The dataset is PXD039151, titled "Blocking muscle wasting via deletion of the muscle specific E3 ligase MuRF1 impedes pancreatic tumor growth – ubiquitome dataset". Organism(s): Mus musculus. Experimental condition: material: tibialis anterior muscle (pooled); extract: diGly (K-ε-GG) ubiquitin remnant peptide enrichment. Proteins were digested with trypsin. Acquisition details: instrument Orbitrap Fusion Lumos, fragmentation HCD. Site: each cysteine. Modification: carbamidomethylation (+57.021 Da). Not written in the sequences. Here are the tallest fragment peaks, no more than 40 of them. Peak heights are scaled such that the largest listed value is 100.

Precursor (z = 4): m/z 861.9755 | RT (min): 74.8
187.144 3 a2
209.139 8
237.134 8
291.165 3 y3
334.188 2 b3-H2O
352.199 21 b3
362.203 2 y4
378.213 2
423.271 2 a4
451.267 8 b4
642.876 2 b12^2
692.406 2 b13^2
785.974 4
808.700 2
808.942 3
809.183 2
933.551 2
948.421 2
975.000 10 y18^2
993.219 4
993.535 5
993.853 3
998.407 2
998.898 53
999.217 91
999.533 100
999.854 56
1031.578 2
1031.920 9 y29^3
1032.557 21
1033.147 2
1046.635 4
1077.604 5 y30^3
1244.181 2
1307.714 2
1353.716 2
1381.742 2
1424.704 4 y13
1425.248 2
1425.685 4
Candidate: TIHVPAGRPIELVIPITGRPPPTASW[Dioxidation]FFAGSK (prob. 30%)